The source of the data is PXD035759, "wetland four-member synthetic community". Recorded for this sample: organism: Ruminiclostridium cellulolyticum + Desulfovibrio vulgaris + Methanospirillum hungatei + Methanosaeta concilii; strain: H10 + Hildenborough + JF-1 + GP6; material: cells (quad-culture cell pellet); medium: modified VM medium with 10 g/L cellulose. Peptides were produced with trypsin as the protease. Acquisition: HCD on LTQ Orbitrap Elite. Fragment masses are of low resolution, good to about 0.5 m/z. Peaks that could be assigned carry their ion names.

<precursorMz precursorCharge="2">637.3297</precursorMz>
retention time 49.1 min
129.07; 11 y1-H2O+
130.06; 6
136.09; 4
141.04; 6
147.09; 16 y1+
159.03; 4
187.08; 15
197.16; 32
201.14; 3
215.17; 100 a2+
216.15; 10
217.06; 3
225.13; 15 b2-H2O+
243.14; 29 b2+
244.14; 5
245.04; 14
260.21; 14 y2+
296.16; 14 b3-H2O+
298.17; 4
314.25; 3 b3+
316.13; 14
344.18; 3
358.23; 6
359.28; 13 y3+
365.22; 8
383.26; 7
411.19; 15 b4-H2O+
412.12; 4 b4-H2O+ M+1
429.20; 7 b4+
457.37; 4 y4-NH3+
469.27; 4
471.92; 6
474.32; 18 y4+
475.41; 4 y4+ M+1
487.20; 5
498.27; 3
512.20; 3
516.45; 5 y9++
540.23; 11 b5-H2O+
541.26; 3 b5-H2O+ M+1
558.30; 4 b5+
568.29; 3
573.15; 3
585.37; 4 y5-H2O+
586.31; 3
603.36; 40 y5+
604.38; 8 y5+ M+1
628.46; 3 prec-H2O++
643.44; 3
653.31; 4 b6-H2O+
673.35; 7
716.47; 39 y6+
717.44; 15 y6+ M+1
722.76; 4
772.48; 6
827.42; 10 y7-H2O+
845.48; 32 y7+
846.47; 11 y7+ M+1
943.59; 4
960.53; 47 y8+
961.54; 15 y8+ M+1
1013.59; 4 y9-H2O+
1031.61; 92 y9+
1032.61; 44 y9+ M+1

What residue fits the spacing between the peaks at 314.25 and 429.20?
The spacing comes out at 114.95. That corresponds to aspartate (D), residue mass 115.03.

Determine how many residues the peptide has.
11 residues in total.

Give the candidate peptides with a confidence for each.
EIADELEDVLK
Confidence: firm, 99%

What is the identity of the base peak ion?
The peak at m/z 215.17 is a2+: the first 2 residues (EI), charge 1+, minus CO.

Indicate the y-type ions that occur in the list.
y1, y2, y3, y4, y5, y6, y7, y8 and y9.